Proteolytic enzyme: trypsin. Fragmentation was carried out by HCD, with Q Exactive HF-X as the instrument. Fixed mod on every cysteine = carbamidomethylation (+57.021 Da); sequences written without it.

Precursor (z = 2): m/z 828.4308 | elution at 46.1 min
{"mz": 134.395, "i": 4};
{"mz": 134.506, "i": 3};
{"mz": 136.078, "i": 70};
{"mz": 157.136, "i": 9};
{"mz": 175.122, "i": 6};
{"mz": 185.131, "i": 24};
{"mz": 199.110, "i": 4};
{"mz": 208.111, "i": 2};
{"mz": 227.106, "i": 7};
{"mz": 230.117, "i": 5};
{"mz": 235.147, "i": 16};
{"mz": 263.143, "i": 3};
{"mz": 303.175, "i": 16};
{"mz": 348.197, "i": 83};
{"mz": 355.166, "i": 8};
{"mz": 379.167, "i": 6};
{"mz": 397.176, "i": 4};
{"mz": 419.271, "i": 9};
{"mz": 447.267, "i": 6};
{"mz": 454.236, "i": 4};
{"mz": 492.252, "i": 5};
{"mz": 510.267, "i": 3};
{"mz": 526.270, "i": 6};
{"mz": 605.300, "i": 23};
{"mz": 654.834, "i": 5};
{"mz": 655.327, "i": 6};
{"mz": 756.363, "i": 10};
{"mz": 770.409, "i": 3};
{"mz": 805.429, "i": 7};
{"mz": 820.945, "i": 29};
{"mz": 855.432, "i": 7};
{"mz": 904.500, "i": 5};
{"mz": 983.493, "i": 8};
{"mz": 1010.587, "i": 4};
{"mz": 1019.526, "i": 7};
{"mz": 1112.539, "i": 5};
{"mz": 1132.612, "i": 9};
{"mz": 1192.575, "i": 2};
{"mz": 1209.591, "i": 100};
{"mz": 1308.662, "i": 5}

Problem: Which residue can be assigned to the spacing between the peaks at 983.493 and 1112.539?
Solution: A residue mass of 129.043, that of glutamate (E), matches the observed gap of 129.046.

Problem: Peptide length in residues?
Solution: Number of residues: 14.

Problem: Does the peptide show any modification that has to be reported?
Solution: No, there is none to report.

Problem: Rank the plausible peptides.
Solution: ALYVPEQVTESTYR [firm, 99%]

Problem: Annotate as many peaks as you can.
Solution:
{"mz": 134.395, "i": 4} unknown;
{"mz": 134.506, "i": 3} unknown;
{"mz": 136.078, "i": 70} immonium Y;
{"mz": 157.136, "i": 9} a2;
{"mz": 175.122, "i": 6} y1;
{"mz": 185.131, "i": 24} b2;
{"mz": 199.110, "i": 4} PE-CO internal;
{"mz": 208.111, "i": 2} unknown;
{"mz": 227.106, "i": 7} PE internal;
{"mz": 230.117, "i": 5} unknown;
{"mz": 235.147, "i": 16} YV-CO internal;
{"mz": 263.143, "i": 3} YV internal;
{"mz": 303.175, "i": 16} unknown;
{"mz": 348.197, "i": 83} b3;
{"mz": 355.166, "i": 8} PEQ internal;
{"mz": 379.167, "i": 6} unknown;
{"mz": 397.176, "i": 4} unknown;
{"mz": 419.271, "i": 9} a4;
{"mz": 447.267, "i": 6} b4;
{"mz": 454.236, "i": 4} VPEQ internal;
{"mz": 492.252, "i": 5} y8^2+;
{"mz": 510.267, "i": 3} unknown;
{"mz": 526.270, "i": 6} y4;
{"mz": 605.300, "i": 23} y10^2+;
{"mz": 654.834, "i": 5} y11^2+;
{"mz": 655.327, "i": 6} unknown;
{"mz": 756.363, "i": 10} y6;
{"mz": 770.409, "i": 3} unknown;
{"mz": 805.429, "i": 7} unknown;
{"mz": 820.945, "i": 29} unknown;
{"mz": 855.432, "i": 7} y7;
{"mz": 904.500, "i": 5} unknown;
{"mz": 983.493, "i": 8} y8;
{"mz": 1010.587, "i": 4} unknown;
{"mz": 1019.526, "i": 7} unknown;
{"mz": 1112.539, "i": 5} y9;
{"mz": 1132.612, "i": 9} unknown;
{"mz": 1192.575, "i": 2} y10-NH3;
{"mz": 1209.591, "i": 100} y10;
{"mz": 1308.662, "i": 5} y11

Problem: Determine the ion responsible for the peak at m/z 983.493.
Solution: The m/z 983.493 peak is y8, meaning the last 8 residues (QVTESTYR), charge 1+.

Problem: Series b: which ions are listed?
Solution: b2, b3 and b4.

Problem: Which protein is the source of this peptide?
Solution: Uncharacterized protein (CNY62_07310, A0A1D2LG39, Brochothrix thermosphacta), residues 204 to 217; number of other genes with the same peptide: 1.